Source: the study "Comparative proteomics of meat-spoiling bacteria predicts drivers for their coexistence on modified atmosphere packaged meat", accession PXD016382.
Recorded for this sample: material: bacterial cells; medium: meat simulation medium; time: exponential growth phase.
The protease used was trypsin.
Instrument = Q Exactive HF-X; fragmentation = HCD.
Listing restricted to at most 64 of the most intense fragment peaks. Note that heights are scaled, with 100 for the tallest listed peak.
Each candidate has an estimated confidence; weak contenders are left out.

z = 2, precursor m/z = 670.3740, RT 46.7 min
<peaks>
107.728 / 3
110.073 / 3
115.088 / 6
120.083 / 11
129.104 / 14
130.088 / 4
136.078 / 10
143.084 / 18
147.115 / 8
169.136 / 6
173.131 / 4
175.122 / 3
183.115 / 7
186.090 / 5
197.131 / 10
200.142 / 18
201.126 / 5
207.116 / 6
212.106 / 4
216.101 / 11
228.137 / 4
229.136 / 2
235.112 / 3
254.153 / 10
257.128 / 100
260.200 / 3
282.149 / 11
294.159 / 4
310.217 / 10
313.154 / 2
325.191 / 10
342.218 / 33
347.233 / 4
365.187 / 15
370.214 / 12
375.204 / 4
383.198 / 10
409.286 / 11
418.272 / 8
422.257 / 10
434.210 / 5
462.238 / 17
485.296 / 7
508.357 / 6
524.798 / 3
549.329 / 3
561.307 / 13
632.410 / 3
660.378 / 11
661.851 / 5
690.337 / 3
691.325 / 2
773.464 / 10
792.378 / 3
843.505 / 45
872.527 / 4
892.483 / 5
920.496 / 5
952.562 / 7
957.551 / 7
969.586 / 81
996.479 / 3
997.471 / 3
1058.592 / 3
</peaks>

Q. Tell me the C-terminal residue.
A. Residue: lysine (K).

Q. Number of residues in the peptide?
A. It has 13 residues.

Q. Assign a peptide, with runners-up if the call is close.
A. [Gln->pyro-Glu]-QAVTNPNTIASIK
Chance of being right: 99%

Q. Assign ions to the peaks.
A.
y8: 843.505
b4-18: 365.187
y1-18: 129.104
b3: 282.149
y8(2+): 422.257
a3: 254.153
b4: 383.198
y1: 147.115
y4: 418.272
y9: 957.551
y3: 347.233
y1-17: 130.088
y6: 632.410
y2: 260.200
y10: 1058.592
int. TNP: 313.154
Likely interfering peptide: AANIPVIVVSNNK, charge 2, m/z 669.90; its peaks: b2 143.084, b3 257.128, b4 370.214, y3 375.204, y4 462.238, y5 561.307, y6 660.378, y7 773.464, y8 872.527, y9 969.586